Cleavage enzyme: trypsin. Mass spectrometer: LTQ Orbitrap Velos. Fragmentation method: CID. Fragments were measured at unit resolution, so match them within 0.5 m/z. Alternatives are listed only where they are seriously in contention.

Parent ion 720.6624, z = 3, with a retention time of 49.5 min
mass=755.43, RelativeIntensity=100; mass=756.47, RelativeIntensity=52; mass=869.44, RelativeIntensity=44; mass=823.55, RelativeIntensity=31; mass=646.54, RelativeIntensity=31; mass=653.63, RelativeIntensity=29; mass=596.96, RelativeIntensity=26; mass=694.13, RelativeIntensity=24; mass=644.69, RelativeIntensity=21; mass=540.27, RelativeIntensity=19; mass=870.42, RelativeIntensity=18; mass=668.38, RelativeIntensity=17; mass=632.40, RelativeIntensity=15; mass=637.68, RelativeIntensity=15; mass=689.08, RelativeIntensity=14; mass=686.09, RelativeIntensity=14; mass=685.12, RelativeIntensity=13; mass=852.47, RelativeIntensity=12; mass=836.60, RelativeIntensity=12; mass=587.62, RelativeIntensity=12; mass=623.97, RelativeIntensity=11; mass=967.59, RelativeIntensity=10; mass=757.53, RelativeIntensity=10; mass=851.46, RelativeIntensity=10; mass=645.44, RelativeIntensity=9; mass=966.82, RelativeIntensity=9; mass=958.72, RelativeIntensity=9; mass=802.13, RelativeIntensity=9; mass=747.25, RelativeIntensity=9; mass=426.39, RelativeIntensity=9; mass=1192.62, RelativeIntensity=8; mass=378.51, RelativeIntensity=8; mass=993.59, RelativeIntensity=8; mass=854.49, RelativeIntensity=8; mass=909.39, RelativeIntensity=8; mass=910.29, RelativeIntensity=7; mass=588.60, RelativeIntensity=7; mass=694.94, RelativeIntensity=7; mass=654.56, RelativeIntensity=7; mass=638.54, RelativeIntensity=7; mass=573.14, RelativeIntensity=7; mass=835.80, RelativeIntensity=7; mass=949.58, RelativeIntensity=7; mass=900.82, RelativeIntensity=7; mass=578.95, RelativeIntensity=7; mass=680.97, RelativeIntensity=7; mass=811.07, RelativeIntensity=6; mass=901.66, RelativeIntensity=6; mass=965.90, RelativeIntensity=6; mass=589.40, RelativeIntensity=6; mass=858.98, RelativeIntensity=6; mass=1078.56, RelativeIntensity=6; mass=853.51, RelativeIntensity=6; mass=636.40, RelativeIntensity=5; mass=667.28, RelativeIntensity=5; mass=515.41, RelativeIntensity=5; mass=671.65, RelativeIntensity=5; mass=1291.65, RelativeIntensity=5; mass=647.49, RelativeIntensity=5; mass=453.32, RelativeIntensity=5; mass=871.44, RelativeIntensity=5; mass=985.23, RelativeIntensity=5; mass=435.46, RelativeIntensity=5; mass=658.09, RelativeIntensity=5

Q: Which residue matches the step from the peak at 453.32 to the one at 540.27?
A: A residue mass of 87.03, that of serine (S), matches the observed gap of 86.95.

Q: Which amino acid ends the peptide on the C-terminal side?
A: R = arginine.

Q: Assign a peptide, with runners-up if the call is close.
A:
1) GGLDFTKDDENVNSQSFMR: 99%

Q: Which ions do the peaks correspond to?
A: 378.51 y6²⁺ | 453.32 y3 | 540.27 y4 | 596.96 b11²⁺ | 646.54 b12²⁺ | 668.38 y5 | 747.25 b14²⁺ | 755.43 y6 | 756.47 y6+i | 802.13 b15-H2O²⁺ | 811.07 b15²⁺ | 851.46 y7-H2O | 852.47 y7-NH3 | 853.51 y7-NH3+i | 854.49 b16²⁺ | 869.44 y7 | 870.42 y7+i | 909.39 y15²⁺ | 949.58 b9 | 966.82 y16²⁺ | 993.59 b18²⁺ | 1078.56 b10 | 1192.62 b11 | 1291.65 b12

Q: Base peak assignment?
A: m/z 755.43 is labelled y6, which refers to the last 6 residues (SQSFMR), charge 1+.

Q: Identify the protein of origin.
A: Ribulose bisphosphate carboxylase large chain (rbcL, P00878), residues 195 to 213.